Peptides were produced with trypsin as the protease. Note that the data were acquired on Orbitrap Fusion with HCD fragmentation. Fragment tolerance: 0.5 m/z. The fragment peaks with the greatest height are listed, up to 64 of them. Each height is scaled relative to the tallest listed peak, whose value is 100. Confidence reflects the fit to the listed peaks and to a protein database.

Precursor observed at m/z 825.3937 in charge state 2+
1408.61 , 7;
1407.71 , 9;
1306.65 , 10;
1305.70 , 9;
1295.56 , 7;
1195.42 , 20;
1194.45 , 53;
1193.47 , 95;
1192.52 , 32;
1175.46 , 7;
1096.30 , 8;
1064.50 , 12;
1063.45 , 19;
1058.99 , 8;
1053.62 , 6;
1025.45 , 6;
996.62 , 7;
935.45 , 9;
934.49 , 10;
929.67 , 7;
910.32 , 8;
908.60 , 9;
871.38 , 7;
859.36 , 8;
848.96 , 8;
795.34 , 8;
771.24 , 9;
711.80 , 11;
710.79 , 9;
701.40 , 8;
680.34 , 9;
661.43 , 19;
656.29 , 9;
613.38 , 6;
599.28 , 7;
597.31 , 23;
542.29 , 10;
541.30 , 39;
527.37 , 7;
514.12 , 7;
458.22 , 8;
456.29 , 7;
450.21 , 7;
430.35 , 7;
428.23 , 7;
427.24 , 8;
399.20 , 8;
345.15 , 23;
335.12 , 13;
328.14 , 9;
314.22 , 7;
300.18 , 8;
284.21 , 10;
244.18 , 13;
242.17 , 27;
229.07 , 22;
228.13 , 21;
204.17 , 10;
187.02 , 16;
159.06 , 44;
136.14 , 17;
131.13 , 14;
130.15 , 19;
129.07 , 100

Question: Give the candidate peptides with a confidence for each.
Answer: SAWLEEYDDPVIGR, probability 99%

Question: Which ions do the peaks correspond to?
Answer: Imm-Y at 136.14, y3-NH3 or b3-NH3 at 328.14, b3 or y3 at 345.15, y4-NH3 at 427.24, a4 at 430.35, b4 at 458.22, y5 at 541.30, y5 iso1 at 542.29, y6 at 656.29, y7 at 771.24, y8 at 934.49, y9 at 1063.45, y9 iso1 at 1064.50, y10-NH3 at 1175.46, y10 at 1192.52, y11 at 1305.70

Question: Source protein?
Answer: procollagen-proline 4-dioxygenase (p4ha2.L, A0A8J0UNS3), residues 384 to 397; the same sequence is also encoded elsewhere (other genes: 1).